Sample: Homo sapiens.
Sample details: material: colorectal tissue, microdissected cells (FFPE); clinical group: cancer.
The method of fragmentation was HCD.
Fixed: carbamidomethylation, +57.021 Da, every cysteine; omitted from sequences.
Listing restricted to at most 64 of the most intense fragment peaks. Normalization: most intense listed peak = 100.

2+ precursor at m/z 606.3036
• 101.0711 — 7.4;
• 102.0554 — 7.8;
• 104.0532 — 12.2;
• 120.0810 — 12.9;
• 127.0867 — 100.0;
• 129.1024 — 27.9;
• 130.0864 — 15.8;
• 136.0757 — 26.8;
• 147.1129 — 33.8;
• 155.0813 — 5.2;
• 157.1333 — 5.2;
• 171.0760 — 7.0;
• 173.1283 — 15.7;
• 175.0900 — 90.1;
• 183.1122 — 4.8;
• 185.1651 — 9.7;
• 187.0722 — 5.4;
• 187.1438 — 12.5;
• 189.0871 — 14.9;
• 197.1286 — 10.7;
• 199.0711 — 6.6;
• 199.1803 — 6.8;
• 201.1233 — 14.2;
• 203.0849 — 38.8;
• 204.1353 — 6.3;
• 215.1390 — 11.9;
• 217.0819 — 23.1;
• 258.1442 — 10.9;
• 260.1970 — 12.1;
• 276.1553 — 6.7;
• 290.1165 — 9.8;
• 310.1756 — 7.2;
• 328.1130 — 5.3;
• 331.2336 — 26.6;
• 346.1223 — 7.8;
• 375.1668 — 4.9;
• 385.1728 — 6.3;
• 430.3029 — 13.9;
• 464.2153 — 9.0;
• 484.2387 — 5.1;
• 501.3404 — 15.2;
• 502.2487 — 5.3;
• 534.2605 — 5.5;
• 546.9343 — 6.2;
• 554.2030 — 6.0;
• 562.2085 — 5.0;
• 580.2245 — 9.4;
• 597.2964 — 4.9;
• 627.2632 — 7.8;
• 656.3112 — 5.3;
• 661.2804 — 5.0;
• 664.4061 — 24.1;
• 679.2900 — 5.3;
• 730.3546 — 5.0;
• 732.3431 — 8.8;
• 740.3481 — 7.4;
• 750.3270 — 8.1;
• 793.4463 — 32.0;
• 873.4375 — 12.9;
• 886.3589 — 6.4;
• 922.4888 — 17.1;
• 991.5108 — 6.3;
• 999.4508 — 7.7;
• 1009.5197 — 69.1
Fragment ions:
m/z 102.0554: immonium E
m/z 104.0532: immonium M
m/z 129.1024: y1-H2O
m/z 130.0864: y1-NH3
m/z 136.0757: immonium Y
m/z 147.1129: y1
m/z 175.0900: a2
m/z 189.0871: internal SE-CO
m/z 199.0711: internal SE-H2O
m/z 203.0849: b2
m/z 217.0819: internal SE
m/z 260.1970: y2
m/z 290.1165: b3
m/z 328.1130: internal SEE-H2O
m/z 331.2336: y3
m/z 346.1223: internal SEE
m/z 430.3029: y4
m/z 501.3404: y5
m/z 597.2964: precursor-H2O++
m/z 664.4061: y6
m/z 793.4463: y7
m/z 922.4888: y8
m/z 991.5108: y9-H2O
m/z 1009.5197: y9
ID: AMSEEYAVAIK (0.99)
Modified residues: none
Monoisotopic mass: 1210.5904 Da
Precursor mass error: +1.9 ppm
Explained intensity: 57%
Protein: Eukaryotic translation initiation factor 5A-2 (EIF5A2, Q9GZV4)
Neutral mass: 1210.593 Da
Order not fixed by the main ion series: A1-M2